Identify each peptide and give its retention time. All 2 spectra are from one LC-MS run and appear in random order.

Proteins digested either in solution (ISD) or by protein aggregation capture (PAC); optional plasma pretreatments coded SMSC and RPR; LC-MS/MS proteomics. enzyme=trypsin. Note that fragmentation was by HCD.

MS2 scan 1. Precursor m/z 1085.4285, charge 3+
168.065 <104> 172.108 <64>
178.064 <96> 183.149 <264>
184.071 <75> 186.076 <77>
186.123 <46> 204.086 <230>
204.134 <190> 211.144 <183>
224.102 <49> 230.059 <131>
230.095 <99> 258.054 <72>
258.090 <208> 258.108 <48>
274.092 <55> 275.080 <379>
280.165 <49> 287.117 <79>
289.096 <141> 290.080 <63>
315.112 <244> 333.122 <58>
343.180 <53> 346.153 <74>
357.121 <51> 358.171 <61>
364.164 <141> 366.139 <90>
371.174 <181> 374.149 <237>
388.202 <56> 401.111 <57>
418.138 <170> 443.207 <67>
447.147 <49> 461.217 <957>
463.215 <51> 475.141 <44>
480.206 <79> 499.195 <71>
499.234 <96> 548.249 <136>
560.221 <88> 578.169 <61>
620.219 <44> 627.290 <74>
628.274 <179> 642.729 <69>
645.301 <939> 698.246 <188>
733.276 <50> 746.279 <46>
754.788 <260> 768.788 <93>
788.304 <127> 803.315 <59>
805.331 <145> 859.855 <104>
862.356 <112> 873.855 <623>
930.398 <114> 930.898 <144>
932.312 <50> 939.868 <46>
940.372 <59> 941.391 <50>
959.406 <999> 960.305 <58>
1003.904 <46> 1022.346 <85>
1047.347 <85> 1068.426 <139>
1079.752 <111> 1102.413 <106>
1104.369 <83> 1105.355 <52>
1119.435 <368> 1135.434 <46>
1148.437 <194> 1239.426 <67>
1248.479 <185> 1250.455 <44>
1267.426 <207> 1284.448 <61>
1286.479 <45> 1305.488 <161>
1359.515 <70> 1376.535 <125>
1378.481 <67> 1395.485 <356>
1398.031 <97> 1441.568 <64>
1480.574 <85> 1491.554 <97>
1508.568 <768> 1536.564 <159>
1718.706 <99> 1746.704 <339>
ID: C[Carbamidomethyl]NVC[Carbamidomethyl]EC[Carbamidomethyl]HSGYQLPLC[Carbamidomethyl]QEC[Carbamidomethyl]PGC[Carbamidomethyl]PSPC[Carbamidomethyl]GK
Certainty: confident, 99%
Ion assignments:
* 204.134 = y2
* 364.164 = y3
* 461.217 = y4
* 548.249 = y5
* 645.301 = y6
* 805.331 = y7
* 862.356 = y8
* 959.406 = y9
* 480.206 = y9++
* 1119.435 = y10
* 560.221 = y10++
* 1248.479 = y11
* 1376.535 = y12
* 1536.564 = y13
* 768.788 = y13++
* 1746.704 = y15
* 873.855 = y15++
* 930.398 = y16++
* 275.080 = b2
* 374.149 = b3
* 960.305 = b7
* 1047.347 = b8
* 1104.369 = b9
* 1267.426 = b10
* 1395.485 = b11
* 698.246 = b11++
* 1508.568 = b12
* 754.788 = b12++
* 803.315 = b13++
* 1718.706 = b14
* 859.855 = b14++
* 939.868 = b15++
* 1003.904 = b16++
* 1068.426 = b17++
* 1148.437 = b18++
* 1305.488 = b21++
* 186.123 = y2-H2O
* 443.207 = y4-H2O
* 627.290 = y6-H2O
* 628.274 = y6-NH3
* 788.304 = y7-NH3
* 941.391 = y9-H2O
* 1102.413 = y10-NH3
* 1359.515 = y12-NH3
* 258.054 = b2-NH3
* 357.121 = b3-NH3
* 1491.554 = b12-NH3
* 746.279 = b12-NH3++
* 346.153 = a3
* 932.312 = a7
* 1239.426 = a10
* 1480.574 = a12
* 1079.752 = precursor-NH3+++
* 183.149 = internal LP-CO
* 211.144 = internal LP
* 230.095 = internal C[Carbamidomethyl]P-CO
* 258.090 = internal C[Carbamidomethyl]P
* 258.108 = internal QE
* 289.096 = internal C[Carbamidomethyl]Q
* 290.080 = internal C[Carbamidomethyl]E
* 315.112 = internal C[Carbamidomethyl]PG
* 371.174 = internal PLC[Carbamidomethyl]
* 418.138 = internal C[Carbamidomethyl]QE
* 475.141 = internal C[Carbamidomethyl]PGC[Carbamidomethyl]
* 499.195 = internal PGC[Carbamidomethyl]PS
* 499.234 = internal PLC[Carbamidomethyl]Q
* 578.169 = internal C[Carbamidomethyl]QEC[Carbamidomethyl]
* 930.898 = y16++ 13C
* 940.372 = b15++ 13C
Elution time: 29.0 minutes

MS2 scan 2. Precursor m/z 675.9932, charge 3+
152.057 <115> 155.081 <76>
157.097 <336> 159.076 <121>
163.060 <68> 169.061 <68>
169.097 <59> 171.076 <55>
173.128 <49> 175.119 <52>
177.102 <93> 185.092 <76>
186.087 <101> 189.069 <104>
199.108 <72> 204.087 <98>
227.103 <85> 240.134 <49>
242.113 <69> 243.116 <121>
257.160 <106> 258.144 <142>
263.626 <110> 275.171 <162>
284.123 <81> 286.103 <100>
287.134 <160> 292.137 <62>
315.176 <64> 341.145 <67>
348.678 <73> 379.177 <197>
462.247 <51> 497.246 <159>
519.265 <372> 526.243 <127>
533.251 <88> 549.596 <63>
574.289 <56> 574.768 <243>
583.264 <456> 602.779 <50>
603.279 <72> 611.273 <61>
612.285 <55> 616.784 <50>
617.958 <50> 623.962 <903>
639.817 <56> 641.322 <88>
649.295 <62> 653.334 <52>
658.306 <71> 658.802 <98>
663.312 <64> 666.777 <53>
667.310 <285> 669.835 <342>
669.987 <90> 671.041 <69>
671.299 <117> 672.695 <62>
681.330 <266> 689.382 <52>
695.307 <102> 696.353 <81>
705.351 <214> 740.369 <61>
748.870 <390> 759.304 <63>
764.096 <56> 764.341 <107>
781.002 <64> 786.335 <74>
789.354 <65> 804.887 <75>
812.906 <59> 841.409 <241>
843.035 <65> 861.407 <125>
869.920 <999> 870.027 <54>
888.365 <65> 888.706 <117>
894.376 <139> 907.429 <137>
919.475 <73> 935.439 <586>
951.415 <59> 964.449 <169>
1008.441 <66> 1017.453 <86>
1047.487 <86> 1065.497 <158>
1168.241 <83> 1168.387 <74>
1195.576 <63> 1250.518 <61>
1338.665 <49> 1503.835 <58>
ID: GVMGGQSAGPQHTEAETIQK
Certainty: confident, 99%
Ion assignments:
* 275.171 = y2
* 689.382 = y6
* 919.475 = y8
* 641.322 = y11++
* 1338.665 = y12
* 669.835 = y12++
* 705.351 = y13++
* 748.870 = y14++
* 812.906 = y15++
* 841.409 = y16++
* 869.920 = y17++
* 935.439 = y18++
* 623.962 = y18+++
* 157.097 = b2
* 257.160 = y2-H2O
* 258.144 = y2-NH3
* 696.353 = y13-H2O++
* 861.407 = y17-NH3++
* 669.987 = precursor-H2O+++
* 287.134 = internal QSA
Elution time: 21.0 minutes